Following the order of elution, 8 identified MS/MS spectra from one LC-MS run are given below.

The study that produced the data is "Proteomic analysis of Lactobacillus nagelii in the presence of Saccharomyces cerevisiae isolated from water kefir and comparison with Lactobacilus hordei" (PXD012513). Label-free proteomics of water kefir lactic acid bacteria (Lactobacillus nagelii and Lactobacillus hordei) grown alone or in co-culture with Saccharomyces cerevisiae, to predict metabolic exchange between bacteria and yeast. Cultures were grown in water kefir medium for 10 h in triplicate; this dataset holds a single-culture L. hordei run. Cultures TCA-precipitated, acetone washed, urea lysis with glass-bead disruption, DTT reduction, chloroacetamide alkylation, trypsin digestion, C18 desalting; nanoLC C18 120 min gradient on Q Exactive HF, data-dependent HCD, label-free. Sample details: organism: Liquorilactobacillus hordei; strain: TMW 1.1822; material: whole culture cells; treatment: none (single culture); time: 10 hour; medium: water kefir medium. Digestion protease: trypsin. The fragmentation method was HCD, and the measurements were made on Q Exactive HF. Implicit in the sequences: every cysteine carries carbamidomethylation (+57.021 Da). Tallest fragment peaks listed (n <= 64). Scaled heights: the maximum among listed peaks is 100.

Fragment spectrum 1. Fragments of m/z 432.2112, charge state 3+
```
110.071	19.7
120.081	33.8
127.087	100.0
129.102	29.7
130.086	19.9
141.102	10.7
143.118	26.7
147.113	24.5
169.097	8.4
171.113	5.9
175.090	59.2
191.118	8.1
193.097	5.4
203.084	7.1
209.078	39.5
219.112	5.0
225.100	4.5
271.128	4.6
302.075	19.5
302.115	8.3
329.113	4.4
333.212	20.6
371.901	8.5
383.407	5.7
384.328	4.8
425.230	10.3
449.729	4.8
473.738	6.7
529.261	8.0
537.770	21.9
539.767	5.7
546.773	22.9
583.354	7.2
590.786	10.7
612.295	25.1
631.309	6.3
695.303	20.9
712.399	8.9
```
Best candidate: AMENHELHSVK
Match confidence: 99%
Competing matches: none
What each peak is:
```
110.071	19.7 <Imm-H>
120.081	33.8 <?>
127.087	100.0 <?>
129.102	29.7 <y1-H2O>
130.086	19.9 <y1-NH3>
141.102	10.7 <?>
143.118	26.7 <?>
147.113	24.5 <y1>
169.097	8.4 <?>
171.113	5.9 <?>
175.090	59.2 <a2>
191.118	8.1 <?>
193.097	5.4 <?>
203.084	7.1 <b2>
209.078	39.5 <?>
219.112	5.0 <?>
225.100	4.5 <?>
271.128	4.6 <?>
302.075	19.5 <?>
302.115	8.3 <?>
329.113	4.4 <?>
333.212	20.6 <y3>
371.901	8.5 <?>
383.407	5.7 <?>
384.328	4.8 <?>
425.230	10.3 <y7^2>
449.729	4.8 <?>
473.738	6.7 <y8-NH3^2>
529.261	8.0 <?>
537.770	21.9 <y9-H2O^2>
539.767	5.7 <?>
546.773	22.9 <y9^2>
583.354	7.2 <y5>
590.786	10.7 <?>
612.295	25.1 <y10^2>
631.309	6.3 <?>
695.303	20.9 <?>
712.399	8.9 <y6>
```

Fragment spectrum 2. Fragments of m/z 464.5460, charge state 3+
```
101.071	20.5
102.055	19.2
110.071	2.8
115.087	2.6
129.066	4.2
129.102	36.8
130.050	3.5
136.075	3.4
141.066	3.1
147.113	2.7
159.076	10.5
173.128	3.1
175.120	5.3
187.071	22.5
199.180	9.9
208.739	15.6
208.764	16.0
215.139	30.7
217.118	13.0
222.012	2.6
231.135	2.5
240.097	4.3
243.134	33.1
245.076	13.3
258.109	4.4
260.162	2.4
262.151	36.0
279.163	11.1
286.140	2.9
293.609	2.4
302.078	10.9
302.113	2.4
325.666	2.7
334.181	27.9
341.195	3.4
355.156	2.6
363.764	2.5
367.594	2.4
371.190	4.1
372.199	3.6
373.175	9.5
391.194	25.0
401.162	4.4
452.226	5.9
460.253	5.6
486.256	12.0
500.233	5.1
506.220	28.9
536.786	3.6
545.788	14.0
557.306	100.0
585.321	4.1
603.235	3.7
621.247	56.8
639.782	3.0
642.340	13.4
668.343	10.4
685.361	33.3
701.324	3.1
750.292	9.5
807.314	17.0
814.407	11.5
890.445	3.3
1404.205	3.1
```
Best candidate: LKEDVGEDDESR
Match confidence: 99%
Competing matches: none
What each peak is:
```
101.071	20.5 <?>
102.055	19.2 <Imm-E>
110.071	2.8 <?>
115.087	2.6 <?>
129.066	4.2 <?>
129.102	36.8 <?>
130.050	3.5 <?>
136.075	3.4 <?>
141.066	3.1 <?>
147.113	2.7 <?>
159.076	10.5 <?>
173.128	3.1 <?>
175.120	5.3 <y1>
187.071	22.5 <?>
199.180	9.9 <?>
208.739	15.6 <?>
208.764	16.0 <?>
215.139	30.7 <?>
217.118	13.0 <?>
222.012	2.6 <?>
231.135	2.5 <?>
240.097	4.3 <?>
243.134	33.1 <?>
245.076	13.3 <?>
258.109	4.4 <?>
260.162	2.4 <?>
262.151	36.0 <y2>
279.163	11.1 <?>
286.140	2.9 <internal-VGE>
293.609	2.4 <?>
302.078	10.9 <?>
302.113	2.4 <?>
325.666	2.7 <?>
334.181	27.9 <?>
341.195	3.4 <?>
355.156	2.6 <?>
363.764	2.5 <?>
367.594	2.4 <?>
371.190	4.1 <?>
372.199	3.6 <?>
373.175	9.5 <internal-KED>
391.194	25.0 <y3>
401.162	4.4 <?>
452.226	5.9 <?>
460.253	5.6 <?>
486.256	12.0 <b4>
500.233	5.1 <?>
506.220	28.9 <y4>
536.786	3.6 <?>
545.788	14.0 <?>
557.306	100.0 <?>
585.321	4.1 <b5>
603.235	3.7 <y5-H2O>
621.247	56.8 <y5>
639.782	3.0 <y11^2>
642.340	13.4 <b6>
668.343	10.4 <?>
685.361	33.3 <?>
701.324	3.1 <?>
750.292	9.5 <y6>
807.314	17.0 <y7>
814.407	11.5 <?>
890.445	3.3 <?>
1404.205	3.1 <?>
```

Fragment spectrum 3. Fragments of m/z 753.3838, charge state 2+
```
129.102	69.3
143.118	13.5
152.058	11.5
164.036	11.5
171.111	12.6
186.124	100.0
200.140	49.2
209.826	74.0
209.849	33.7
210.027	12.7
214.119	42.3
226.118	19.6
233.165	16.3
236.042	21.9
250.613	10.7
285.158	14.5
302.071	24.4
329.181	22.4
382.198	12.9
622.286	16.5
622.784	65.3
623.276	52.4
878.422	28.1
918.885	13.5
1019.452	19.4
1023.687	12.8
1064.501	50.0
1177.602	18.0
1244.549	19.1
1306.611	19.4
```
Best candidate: AKELWTQNTEGTK
Match confidence: 90%
Competing matches: none
What each peak is:
```
129.102	69.3 <y1-H2O>
143.118	13.5 <?>
152.058	11.5 <?>
164.036	11.5 <?>
171.111	12.6 <?>
186.124	100.0 <?>
200.140	49.2 <b2>
209.826	74.0 <?>
209.849	33.7 <?>
210.027	12.7 <?>
214.119	42.3 <?>
226.118	19.6 <?>
233.165	16.3 <?>
236.042	21.9 <?>
250.613	10.7 <?>
285.158	14.5 <?>
302.071	24.4 <?>
329.181	22.4 <b3>
382.198	12.9 <?>
622.286	16.5 <?>
622.784	65.3 <?>
623.276	52.4 <?>
878.422	28.1 <y8>
918.885	13.5 <?>
1019.452	19.4 <?>
1023.687	12.8 <?>
1064.501	50.0 <y9>
1177.602	18.0 <?>
1244.549	19.1 <?>
1306.611	19.4 <?>
```

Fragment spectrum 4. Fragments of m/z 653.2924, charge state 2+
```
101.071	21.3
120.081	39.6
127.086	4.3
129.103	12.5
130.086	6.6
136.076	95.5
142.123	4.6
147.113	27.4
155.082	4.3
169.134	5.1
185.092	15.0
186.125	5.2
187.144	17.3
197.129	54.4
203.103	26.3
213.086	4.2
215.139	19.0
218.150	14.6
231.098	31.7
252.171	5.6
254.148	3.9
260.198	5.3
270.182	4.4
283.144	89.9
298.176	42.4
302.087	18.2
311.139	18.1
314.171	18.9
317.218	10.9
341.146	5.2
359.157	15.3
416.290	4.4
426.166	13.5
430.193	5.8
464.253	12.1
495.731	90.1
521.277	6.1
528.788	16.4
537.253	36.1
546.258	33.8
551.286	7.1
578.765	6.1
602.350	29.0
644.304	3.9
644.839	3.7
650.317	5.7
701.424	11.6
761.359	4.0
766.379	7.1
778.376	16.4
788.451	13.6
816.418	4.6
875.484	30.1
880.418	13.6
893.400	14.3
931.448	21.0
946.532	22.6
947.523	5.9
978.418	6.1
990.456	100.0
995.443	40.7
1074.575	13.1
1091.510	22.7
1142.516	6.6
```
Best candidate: YFDNNTSGM[+15.9949]IK
Match confidence: 99%
Competing matches: none
What each peak is:
```
101.071	21.3 <?>
120.081	39.6 <Imm-F>
127.086	4.3 <?>
129.103	12.5 <y1-H2O>
130.086	6.6 <y1-NH3>
136.076	95.5 <Imm-Y>
142.123	4.6 <?>
147.113	27.4 <y1>
155.082	4.3 <?>
169.134	5.1 <?>
185.092	15.0 <?>
186.125	5.2 <?>
187.144	17.3 <?>
197.129	54.4 <?>
203.103	26.3 <?>
213.086	4.2 <?>
215.139	19.0 <?>
218.150	14.6 <?>
231.098	31.7 <?>
252.171	5.6 <?>
254.148	3.9 <?>
260.198	5.3 <y2>
270.182	4.4 <?>
283.144	89.9 <a2>
298.176	42.4 <?>
302.087	18.2 <?>
311.139	18.1 <b2>
314.171	18.9 <?>
317.218	10.9 <?>
341.146	5.2 <?>
359.157	15.3 <?>
416.290	4.4 <?>
426.166	13.5 <b3>
430.193	5.8 <?>
464.253	12.1 <y4>
495.731	90.1 <?>
521.277	6.1 <?>
528.788	16.4 <?>
537.253	36.1 <?>
546.258	33.8 <?>
551.286	7.1 <y5>
578.765	6.1 <?>
602.350	29.0 <?>
644.304	3.9 <?>
644.839	3.7 <?>
650.317	5.7 <?>
701.424	11.6 <?>
761.359	4.0 <?>
766.379	7.1 <y7>
778.376	16.4 <?>
788.451	13.6 <?>
816.418	4.6 <y8-CH4SO>
875.484	30.1 <?>
880.418	13.6 <y8>
893.400	14.3 <?>
931.448	21.0 <y9-CH4SO>
946.532	22.6 <?>
947.523	5.9 <?>
978.418	6.1 <y9-NH3>
990.456	100.0 <?>
995.443	40.7 <y9>
1074.575	13.1 <?>
1091.510	22.7 <?>
1142.516	6.6 <y10>
```
Looks chimeric with: LTTPDQECTIK (2+), giving b2 = 215.139, y4 = 521.277, y5 = 650.317, y6 = 778.376, y7 = 893.400, y8 = 990.456, y9 = 1091.510

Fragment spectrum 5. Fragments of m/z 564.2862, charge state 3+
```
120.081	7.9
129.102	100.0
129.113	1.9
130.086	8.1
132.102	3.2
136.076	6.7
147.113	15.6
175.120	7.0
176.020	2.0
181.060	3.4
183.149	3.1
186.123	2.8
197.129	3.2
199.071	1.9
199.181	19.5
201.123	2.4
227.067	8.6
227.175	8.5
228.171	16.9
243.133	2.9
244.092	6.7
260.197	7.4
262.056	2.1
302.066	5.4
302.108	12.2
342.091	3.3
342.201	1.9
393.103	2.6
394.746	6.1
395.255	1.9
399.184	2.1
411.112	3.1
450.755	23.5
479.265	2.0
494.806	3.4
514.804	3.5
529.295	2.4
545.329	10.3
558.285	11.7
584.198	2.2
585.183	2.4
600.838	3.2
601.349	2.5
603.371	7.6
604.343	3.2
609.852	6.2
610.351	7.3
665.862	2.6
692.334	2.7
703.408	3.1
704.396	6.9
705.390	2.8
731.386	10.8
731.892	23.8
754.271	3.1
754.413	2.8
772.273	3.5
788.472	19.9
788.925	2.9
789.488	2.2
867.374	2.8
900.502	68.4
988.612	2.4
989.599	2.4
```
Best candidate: QDDNETSIGKTEILK
Match confidence: 99%
Competing matches: none
What each peak is:
```
120.081	7.9 <?>
129.102	100.0 <y1-H2O>
129.113	1.9 <?>
130.086	8.1 <y1-NH3>
132.102	3.2 <?>
136.076	6.7 <?>
147.113	15.6 <y1>
175.120	7.0 <?>
176.020	2.0 <?>
181.060	3.4 <?>
183.149	3.1 <?>
186.123	2.8 <?>
197.129	3.2 <?>
199.071	1.9 <?>
199.181	19.5 <?>
201.123	2.4 <?>
227.067	8.6 <b2-NH3>
227.175	8.5 <?>
228.171	16.9 <?>
243.133	2.9 <?>
244.092	6.7 <b2>
260.197	7.4 <y2>
262.056	2.1 <?>
302.066	5.4 <?>
302.108	12.2 <?>
342.091	3.3 <b3-NH3>
342.201	1.9 <?>
393.103	2.6 <?>
394.746	6.1 <y7^2>
395.255	1.9 <?>
399.184	2.1 <?>
411.112	3.1 <?>
450.755	23.5 <?>
479.265	2.0 <?>
494.806	3.4 <y9^2>
514.804	3.5 <?>
529.295	2.4 <?>
545.329	10.3 <y10^2>
558.285	11.7 <prec-H2O^3>
584.198	2.2 <b5-H2O>
585.183	2.4 <b5-NH3>
600.838	3.2 <y11-H2O^2>
601.349	2.5 <?>
603.371	7.6 <y5>
604.343	3.2 <?>
609.852	6.2 <y11^2>
610.351	7.3 <y11^2+i>
665.862	2.6 <?>
692.334	2.7 <?>
703.408	3.1 <?>
704.396	6.9 <?>
705.390	2.8 <?>
731.386	10.8 <?>
731.892	23.8 <?>
754.271	3.1 <?>
754.413	2.8 <?>
772.273	3.5 <b7-H2O>
788.472	19.9 <?>
788.925	2.9 <?>
789.488	2.2 <?>
867.374	2.8 <?>
900.502	68.4 <?>
988.612	2.4 <y9>
989.599	2.4 <?>
```

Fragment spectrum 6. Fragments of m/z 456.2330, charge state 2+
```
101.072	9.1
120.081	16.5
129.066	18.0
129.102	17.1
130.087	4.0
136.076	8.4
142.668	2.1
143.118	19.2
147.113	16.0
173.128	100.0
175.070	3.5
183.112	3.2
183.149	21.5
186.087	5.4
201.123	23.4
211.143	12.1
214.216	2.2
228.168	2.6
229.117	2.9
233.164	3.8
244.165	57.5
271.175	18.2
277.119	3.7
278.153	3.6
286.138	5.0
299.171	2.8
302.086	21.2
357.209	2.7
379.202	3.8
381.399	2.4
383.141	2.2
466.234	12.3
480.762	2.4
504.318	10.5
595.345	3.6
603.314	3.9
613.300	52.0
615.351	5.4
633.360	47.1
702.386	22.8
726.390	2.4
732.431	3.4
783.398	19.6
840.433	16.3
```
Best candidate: AGGIFSTMK
Match confidence: 90%
Competing matches: none
What each peak is:
```
101.072	9.1 <a2>
120.081	16.5 <Imm-F>
129.066	18.0 <b2>
129.102	17.1 <y1-H2O>
130.087	4.0 <y1-NH3>
136.076	8.4 <?>
142.668	2.1 <?>
143.118	19.2 <?>
147.113	16.0 <y1>
173.128	100.0 <?>
175.070	3.5 <?>
183.112	3.2 <?>
183.149	21.5 <?>
186.087	5.4 <b3>
201.123	23.4 <?>
211.143	12.1 <?>
214.216	2.2 <?>
228.168	2.6 <?>
229.117	2.9 <?>
233.164	3.8 <?>
244.165	57.5 <?>
271.175	18.2 <a4>
277.119	3.7 <?>
278.153	3.6 <y2>
286.138	5.0 <?>
299.171	2.8 <b4>
302.086	21.2 <?>
357.209	2.7 <?>
379.202	3.8 <y3>
381.399	2.4 <?>
383.141	2.2 <?>
466.234	12.3 <y4>
480.762	2.4 <?>
504.318	10.5 <?>
595.345	3.6 <?>
603.314	3.9 <?>
613.300	52.0 <y5>
615.351	5.4 <?>
633.360	47.1 <?>
702.386	22.8 <?>
726.390	2.4 <y6>
732.431	3.4 <?>
783.398	19.6 <y7>
840.433	16.3 <y8>
```

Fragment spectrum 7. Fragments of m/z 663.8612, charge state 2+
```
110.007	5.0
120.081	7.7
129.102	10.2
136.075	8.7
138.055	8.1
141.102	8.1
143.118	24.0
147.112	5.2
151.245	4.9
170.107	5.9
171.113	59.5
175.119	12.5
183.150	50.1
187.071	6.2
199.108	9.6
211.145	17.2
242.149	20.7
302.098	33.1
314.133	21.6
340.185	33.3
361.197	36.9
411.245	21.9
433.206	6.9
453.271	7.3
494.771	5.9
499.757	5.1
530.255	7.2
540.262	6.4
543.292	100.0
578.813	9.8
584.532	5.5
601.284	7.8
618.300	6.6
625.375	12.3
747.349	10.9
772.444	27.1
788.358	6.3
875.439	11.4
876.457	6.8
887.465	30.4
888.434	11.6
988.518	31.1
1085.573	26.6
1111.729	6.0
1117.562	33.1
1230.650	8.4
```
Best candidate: LGAPTDFTIHVR
Match confidence: 99%
Competing matches: none
What each peak is:
```
110.007	5.0 <?>
120.081	7.7 <Imm-F>
129.102	10.2 <?>
136.075	8.7 <?>
138.055	8.1 <?>
141.102	8.1 <?>
143.118	24.0 <a2>
147.112	5.2 <?>
151.245	4.9 <?>
170.107	5.9 <?>
171.113	59.5 <b2>
175.119	12.5 <y1>
183.150	50.1 <?>
187.071	6.2 <?>
199.108	9.6 <internal-PT>
211.145	17.2 <?>
242.149	20.7 <b3>
302.098	33.1 <?>
314.133	21.6 <internal-PTD>
340.185	33.3 <?>
361.197	36.9 <?>
411.245	21.9 <y3>
433.206	6.9 <?>
453.271	7.3 <?>
494.771	5.9 <y8^2>
499.757	5.1 <?>
530.255	7.2 <?>
540.262	6.4 <?>
543.292	100.0 <y9^2>
578.813	9.8 <y10^2>
584.532	5.5 <?>
601.284	7.8 <?>
618.300	6.6 <?>
625.375	12.3 <y5>
747.349	10.9 <?>
772.444	27.1 <y6>
788.358	6.3 <?>
875.439	11.4 <?>
876.457	6.8 <?>
887.465	30.4 <y7>
888.434	11.6 <?>
988.518	31.1 <y8>
1085.573	26.6 <y9>
1111.729	6.0 <?>
1117.562	33.1 <?>
1230.650	8.4 <?>
```

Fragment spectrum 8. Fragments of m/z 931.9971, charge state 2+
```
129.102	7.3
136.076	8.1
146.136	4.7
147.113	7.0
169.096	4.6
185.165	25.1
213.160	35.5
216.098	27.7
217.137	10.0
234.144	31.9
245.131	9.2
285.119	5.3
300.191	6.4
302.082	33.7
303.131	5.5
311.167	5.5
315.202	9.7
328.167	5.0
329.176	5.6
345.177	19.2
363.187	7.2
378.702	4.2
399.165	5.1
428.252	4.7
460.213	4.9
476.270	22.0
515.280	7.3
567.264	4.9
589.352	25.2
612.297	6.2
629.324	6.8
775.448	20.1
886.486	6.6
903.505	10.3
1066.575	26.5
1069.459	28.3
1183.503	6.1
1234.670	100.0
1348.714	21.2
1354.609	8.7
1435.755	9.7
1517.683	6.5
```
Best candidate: VLSQSNPAYQSVLLESK
Match confidence: 99%
Competing matches: none
What each peak is:
```
129.102	7.3 <y1-H2O>
136.076	8.1 <Imm-Y>
146.136	4.7 <?>
147.113	7.0 <y1>
169.096	4.6 <internal-PA>
185.165	25.1 <a2>
213.160	35.5 <b2>
216.098	27.7 <internal-SQ>
217.137	10.0 <?>
234.144	31.9 <y2>
245.131	9.2 <?>
285.119	5.3 <internal-SQS-H2O>
300.191	6.4 <b3>
302.082	33.7 <?>
303.131	5.5 <internal-SQS>
311.167	5.5 <?>
315.202	9.7 <?>
328.167	5.0 <?>
329.176	5.6 <?>
345.177	19.2 <y3-H2O>
363.187	7.2 <y3>
378.702	4.2 <?>
399.165	5.1 <?>
428.252	4.7 <b4>
460.213	4.9 <?>
476.270	22.0 <y4>
515.280	7.3 <b5>
567.264	4.9 <?>
589.352	25.2 <y5>
612.297	6.2 <b6-NH3>
629.324	6.8 <b6>
775.448	20.1 <y7>
886.486	6.6 <y8-NH3>
903.505	10.3 <y8>
1066.575	26.5 <y9>
1069.459	28.3 <?>
1183.503	6.1 <?>
1234.670	100.0 <y11>
1348.714	21.2 <y12>
1354.609	8.7 <?>
1435.755	9.7 <y13>
1517.683	6.5 <?>
```